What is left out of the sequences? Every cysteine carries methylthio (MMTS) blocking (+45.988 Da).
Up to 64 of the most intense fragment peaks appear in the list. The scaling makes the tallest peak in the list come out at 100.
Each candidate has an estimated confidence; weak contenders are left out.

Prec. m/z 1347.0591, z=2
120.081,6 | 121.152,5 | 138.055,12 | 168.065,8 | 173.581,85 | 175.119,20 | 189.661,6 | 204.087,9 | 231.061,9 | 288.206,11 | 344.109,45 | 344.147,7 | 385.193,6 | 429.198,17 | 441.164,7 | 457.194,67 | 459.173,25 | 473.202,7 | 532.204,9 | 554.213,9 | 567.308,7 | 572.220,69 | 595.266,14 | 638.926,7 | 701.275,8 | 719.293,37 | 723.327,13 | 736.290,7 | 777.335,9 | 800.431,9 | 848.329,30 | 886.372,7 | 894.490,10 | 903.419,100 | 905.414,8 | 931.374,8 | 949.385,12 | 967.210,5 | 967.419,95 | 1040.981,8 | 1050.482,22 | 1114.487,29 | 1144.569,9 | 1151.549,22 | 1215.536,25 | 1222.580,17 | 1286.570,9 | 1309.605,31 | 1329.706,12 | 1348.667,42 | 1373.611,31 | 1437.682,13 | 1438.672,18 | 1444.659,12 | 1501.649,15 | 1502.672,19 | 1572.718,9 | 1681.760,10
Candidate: (+42.01)-ADDLDFETGDAGASATFPM(+15.99)QCSALR (prob. 0.99)
Modified residues: acetylation on the N-terminus and oxidation on M19 | Formula: C111H169N29O43S3 | Matched intensity: 68% | Bonds covered: 18 of 24 | Precursor neutral mass: 2692.104 Da
Interpreted peaks: imm F (120.081) | y1 (175.119) | DD internal (231.061) | y2 (288.206) | b3 (344.109) | DDL internal (344.147) | a4 (429.198) | b4 (457.194) | DDLD internal (459.173) | b5-18 (554.213) | b5 (572.220) | y5 (595.266) | b6-18 (701.275) | b6 (719.293) | y6 (723.327) | b7 (848.329) | y8-64 (903.419) | b8-18 (931.374) | b8 (949.385) | y8 (967.419) | y9-64 (1050.482) | y9 (1114.487) | y10 (1215.536) | y11-64 (1222.580) | y11 (1286.570) | y12-64 (1309.605) | y12 (1373.611) | y13 (1444.659) | y14 (1501.649) | y15 (1572.718)

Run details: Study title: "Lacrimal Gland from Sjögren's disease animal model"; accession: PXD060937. Species sampled: Mus musculus. Conditions of this sample: material: lacrimal gland; strain: BALB/c; health: healthy control; time: 38 weeks of age; extract: urea lysate, S-Trap tryptic digest. Peptides were generated by digestion with trypsin. Fragmentation: HCD; instrument: Orbitrap Fusion ETD.